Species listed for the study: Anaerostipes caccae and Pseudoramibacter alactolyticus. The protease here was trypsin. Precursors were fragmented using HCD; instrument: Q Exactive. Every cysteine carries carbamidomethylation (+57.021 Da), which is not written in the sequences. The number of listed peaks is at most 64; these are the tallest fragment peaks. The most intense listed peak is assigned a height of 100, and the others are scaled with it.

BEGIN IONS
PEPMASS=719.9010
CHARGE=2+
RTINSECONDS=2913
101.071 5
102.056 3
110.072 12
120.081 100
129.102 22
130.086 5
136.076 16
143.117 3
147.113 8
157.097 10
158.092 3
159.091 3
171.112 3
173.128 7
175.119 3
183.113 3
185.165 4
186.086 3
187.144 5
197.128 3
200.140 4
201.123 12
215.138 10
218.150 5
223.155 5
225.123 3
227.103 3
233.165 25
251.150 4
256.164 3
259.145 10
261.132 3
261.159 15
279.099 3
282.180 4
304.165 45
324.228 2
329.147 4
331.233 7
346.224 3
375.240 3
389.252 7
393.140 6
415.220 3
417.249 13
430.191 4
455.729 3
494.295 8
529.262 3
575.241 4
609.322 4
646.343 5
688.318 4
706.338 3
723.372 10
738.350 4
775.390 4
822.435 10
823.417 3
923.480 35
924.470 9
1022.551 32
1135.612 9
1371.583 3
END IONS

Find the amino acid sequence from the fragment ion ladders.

The 2+ precursor at m/z 719.9010 corresponds to a neutral mass of 1437.787 Da.

y ions read from the C-terminal end; the starting point is water plus a proton (19.018):
y1 147.113: +128.095 = K
y2 218.150: +71.037 = A
y3 331.233: +113.083 = L/I
y4 494.295: +163.062 = Y
y5 609.322: +115.027 = D
y6 723.372: +114.050 = N
y7 822.435: +99.063 = V
y8 923.480: +101.045 = T
y9 1022.551: +99.071 = V
Going from the last y ion to the whole peptide (MH+): 416.24 = residues not identified by this step

Reading the b ions from the N-terminus, with a proton (1.007) as the start:
b? 157.097: +156.090 = maybe R, or G + V; order not shown
b? 304.165: +147.068 = F
b? 417.249: +113.084 = L/I

That gives {156.090}FLVTVNDYLAK; these steps do not settle the rest. Mass does not tell L from I, so L stands for either.

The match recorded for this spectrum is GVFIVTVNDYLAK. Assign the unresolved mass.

Gap 156.090 -> GV (156.090)
Total: 1437.787 Da calculated, 1437.787 Da from the precursor.

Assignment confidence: firm, 99%
Peak annotations: 120.081: immonium F, 304.165: b(3)+, 923.480: y(8)+, 1022.551: y(9)+, 233.165: int FI-CO, 129.102: a(2)+, 136.076: immonium Y, 261.159: int FI, 417.249: b(4)+, 201.123: y(2)-NH3+, 723.372: y(6)+, 822.435: y(7)+, 157.097: b(2)+, 147.113: y(1)+, 494.295: y(4)+, 331.233: y(3)+, 389.252: a(4)+, 393.140: int NDY, 218.150: y(2)+, 130.086: y(1)-NH3+, 200.140: y(2)-H2O+, 609.322: y(5)+, 329.147: int VND, 430.191: int TVND, 279.099: int DY, 706.338: y(6)-NH3+